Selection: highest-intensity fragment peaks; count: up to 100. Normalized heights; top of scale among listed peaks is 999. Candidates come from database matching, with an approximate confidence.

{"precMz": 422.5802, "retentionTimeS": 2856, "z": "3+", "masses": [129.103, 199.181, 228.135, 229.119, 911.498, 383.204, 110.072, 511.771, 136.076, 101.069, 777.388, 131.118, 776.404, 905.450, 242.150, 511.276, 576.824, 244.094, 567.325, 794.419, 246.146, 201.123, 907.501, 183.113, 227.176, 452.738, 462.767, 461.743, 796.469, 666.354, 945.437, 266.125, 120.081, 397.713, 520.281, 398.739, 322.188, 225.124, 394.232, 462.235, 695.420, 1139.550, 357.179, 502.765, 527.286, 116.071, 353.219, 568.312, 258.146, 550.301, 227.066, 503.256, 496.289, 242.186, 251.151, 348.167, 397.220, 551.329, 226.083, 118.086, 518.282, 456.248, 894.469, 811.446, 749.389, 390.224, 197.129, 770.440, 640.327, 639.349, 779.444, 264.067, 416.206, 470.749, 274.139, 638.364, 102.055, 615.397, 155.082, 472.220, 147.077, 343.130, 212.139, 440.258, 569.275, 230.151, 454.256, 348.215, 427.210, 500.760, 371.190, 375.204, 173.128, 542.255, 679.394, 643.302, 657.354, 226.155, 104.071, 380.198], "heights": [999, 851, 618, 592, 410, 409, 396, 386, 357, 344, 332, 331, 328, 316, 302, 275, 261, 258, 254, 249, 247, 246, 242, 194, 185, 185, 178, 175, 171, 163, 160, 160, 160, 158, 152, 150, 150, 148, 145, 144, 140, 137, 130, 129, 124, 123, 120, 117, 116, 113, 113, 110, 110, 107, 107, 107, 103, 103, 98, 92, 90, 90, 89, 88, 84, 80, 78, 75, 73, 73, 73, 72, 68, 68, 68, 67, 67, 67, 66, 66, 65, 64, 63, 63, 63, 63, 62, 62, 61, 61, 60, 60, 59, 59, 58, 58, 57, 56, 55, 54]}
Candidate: ILQDTKALHQV
Certainty: 99%
Mods: none
Formula: C56H96N16O17
Monoisotopic mass: 1264.7139 Da
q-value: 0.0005
Protein match: Complement C2 (C2, P06681)
Position in protein: 438-448
Organism: Homo sapiens
Measured neutral mass: 1264.719 Da
Order not fixed by the main ion series: none
Ion assignments: 118.086 [y1] | 246.146 [y2] | 383.204 [y3] | 496.289 [y4] | 567.325 [y5] | 695.420 [y6] | 348.215 [y6(2+)] | 796.469 [y7] | 398.739 [y7(2+)] | 911.498 [y8] | 456.248 [y8(2+)] | 520.281 [y9(2+)] | 576.824 [y10(2+)] | 227.176 [b2] | 770.440 [b7] | 228.135 [y2-18] | 229.119 [y2-17] | 550.301 [y5-17] | 779.444 [y7-17] | 390.224 [y7-17(2+)] | 894.469 [y8-17] | 511.276 [y9-18(2+)] | 511.771 [y9-17(2+)] | 568.312 [y10-17(2+)] | 199.181 [a2] | 322.188 [int(ALH)] | 357.179 [int(LQD)] | 101.069 [immonium Q] | 110.072 [immonium H]

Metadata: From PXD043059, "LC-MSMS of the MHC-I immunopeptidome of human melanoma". The sample material stems from Homo sapiens. Recorded for this sample: extract: MHC class I immunoprecipitated peptides. The workflow contained no protease digestion step. The mass spectrometer used for acquisition was orbitrap.